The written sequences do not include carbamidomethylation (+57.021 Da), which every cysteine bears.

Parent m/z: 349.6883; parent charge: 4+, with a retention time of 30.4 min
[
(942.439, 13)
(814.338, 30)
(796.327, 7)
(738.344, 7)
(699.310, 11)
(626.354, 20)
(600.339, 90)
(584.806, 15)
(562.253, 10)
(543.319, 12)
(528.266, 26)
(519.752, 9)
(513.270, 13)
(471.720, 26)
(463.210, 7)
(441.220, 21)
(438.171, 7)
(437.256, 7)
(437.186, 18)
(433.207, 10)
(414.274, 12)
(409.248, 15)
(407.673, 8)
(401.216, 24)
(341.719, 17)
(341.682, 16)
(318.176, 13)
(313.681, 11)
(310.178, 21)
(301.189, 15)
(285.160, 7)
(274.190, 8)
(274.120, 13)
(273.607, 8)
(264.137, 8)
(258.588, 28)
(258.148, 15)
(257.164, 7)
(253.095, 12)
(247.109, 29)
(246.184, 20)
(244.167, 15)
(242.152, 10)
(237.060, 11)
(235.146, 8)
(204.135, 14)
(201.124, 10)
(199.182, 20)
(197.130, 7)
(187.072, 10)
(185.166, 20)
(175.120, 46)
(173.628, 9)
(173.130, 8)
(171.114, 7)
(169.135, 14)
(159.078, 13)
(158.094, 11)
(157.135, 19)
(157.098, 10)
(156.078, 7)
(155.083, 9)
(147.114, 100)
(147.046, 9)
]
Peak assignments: y1 +K (147.114) | y2 +G (204.135) | y3 +N (318.176) | y4 +D (433.207) | y5 +E (562.253) | y6 +H (699.310) | y7 +D (814.338) | y7^2+ (407.673) | y8 +K (942.439) | y8^2+ (471.720) | y9^2+ +L (528.266) | y10^2+ +L (584.806) | b2 +VG (157.098) | y7-H2O (796.327) | y8-NH3^2+ (463.210) | y9-NH3^2+ (519.752) | int. GAL (242.152)
Best hit: VGALLKDHEDNGK
P(correct): 99%
PTMs: none; Chemical formula: C59H98N18O21; Calculated monoisotopic mass: 1394.7154 Da; Mass error: +6.2 ppm; Share of listed intensity explained: 30%; Bonds covered: 11 of 12; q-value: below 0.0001; Protein match: DJ-1/PfpI domain-containing protein (100422789, A0A8R2GA95); Organism: Bombyx mori; Precursor neutral mass: 1394.724 Da; Stretches of unproven order: V1-G2

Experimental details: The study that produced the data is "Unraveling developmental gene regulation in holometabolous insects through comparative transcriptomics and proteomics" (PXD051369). Species: Bombyx mori. Conditions of this sample: material: whole animal; time: egg, freshly laid (white); stage: egg. Cleaved with trypsin. The fragmentation method was HCD, and the measurements were made on Orbitrap Exploris 480.